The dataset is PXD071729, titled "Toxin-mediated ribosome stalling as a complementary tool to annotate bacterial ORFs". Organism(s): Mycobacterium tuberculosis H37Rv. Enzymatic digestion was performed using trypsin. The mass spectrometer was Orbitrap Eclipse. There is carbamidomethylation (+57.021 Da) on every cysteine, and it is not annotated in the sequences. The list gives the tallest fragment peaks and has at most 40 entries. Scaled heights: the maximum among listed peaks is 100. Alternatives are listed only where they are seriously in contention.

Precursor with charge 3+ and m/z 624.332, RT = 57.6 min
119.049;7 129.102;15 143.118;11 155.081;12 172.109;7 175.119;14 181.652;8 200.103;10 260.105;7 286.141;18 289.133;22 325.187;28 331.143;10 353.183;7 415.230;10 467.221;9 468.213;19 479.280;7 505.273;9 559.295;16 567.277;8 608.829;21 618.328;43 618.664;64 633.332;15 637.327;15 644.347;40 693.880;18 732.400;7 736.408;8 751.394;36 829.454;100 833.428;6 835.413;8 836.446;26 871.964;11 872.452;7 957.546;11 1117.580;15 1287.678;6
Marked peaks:
mz,ion
829.454,y8
618.664,parent-H2O+++ isotope
618.328,parent-H2O+++
644.347,y12++
751.394,y14++
325.187,internal PVQ
836.446,y16++
289.133,internal CK
608.829,y11++
468.213,b5-NH3
286.141,internal GID
693.880,y13++
559.295,y10++
637.327,b7-H2O
1117.580,y10
633.332,y6
175.119,y1
871.964,y17++
957.546,y9
415.230,y8++
200.103,b2
331.143,internal AVC
467.221,b5-H2O
505.273,y5
567.277,b6-NH3
260.105,internal VC
479.280,y9++
732.400,y7
172.109,a2
353.183,b4-NH3
1287.678,y12
Best hit: QAGIDVAVCKPVQTGTAR
Conf.: high
Mods: only the fixed ones
Elemental formula: C78H135N25O26S
Theoretical neutral mass: 1869.9731 Da
Intensity explained: 88%
Bonds covered: 13 of 17
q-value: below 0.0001
Taxon: Mycobacterium tuberculosis